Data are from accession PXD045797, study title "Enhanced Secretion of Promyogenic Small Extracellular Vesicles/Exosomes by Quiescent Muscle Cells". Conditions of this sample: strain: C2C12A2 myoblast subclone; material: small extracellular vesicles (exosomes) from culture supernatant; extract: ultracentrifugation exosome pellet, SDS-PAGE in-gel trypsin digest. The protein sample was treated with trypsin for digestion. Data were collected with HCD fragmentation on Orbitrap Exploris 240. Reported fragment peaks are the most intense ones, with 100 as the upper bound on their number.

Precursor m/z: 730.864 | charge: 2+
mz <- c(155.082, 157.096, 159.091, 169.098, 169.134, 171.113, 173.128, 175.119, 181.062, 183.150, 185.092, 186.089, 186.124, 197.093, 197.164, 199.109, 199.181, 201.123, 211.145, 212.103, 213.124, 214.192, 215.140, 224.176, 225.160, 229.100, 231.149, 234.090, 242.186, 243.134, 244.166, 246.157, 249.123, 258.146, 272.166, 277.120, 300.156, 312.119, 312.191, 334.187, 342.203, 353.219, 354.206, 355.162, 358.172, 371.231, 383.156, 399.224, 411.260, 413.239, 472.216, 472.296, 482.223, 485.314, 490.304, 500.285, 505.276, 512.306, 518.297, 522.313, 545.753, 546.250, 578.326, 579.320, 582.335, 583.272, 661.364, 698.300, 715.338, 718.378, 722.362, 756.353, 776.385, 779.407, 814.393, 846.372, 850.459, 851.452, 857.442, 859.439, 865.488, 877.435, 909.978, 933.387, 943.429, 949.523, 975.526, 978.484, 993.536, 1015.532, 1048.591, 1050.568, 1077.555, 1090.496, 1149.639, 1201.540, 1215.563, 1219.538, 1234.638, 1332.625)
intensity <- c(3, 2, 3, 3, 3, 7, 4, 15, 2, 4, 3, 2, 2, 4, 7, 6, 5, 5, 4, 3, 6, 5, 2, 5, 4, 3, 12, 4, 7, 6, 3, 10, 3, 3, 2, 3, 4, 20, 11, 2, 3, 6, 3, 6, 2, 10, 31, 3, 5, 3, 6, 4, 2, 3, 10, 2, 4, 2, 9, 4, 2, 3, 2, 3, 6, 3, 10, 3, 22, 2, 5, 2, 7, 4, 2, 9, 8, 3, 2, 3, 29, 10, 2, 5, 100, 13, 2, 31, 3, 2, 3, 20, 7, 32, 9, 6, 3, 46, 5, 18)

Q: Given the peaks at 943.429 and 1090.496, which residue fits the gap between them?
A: It works out to 147.067, which fits phenylalanine (F) (residue mass 147.068).

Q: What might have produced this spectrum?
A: KIEFPMPNEEAR (almost certain)

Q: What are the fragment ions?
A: 175.119 [y1] | 246.157 [y2] | 715.338 [y6] | 358.172 [y6^2] | 846.372 [y7] | 943.429 [y8] | 472.216 [y8^2] | 1090.496 [y9] | 545.753 [y9^2] | 1219.538 [y10] | 1332.625 [y11] | 242.186 [b2] | 371.231 [b3] | 518.297 [b4] | 1215.563 [b10] | 1201.540 [y10-H2O] | 224.176 [b2-H2O] | 225.160 [b2-NH3] | 353.219 [b3-H2O] | 354.206 [b3-NH3] | 500.285 [b4-H2O] | 214.192 [a2] | 490.304 [a4] | 212.103 [int. PN] | 215.140 [int. IE-CO] | 229.100 [int. PM] | 243.134 [int. IE] | 249.123 [int. EF-CO] | 277.120 [int. EF] | 546.250 [y9^2+i]
Another precursor seems to contribute: ILDAVVAQEPLHR, 2+, precursor 730.91. Ions: 342.203 [b3] | 413.239 [b4] | 512.306 [b5] | 522.313 [y4] | 949.523 [y8] | 1048.591 [y9]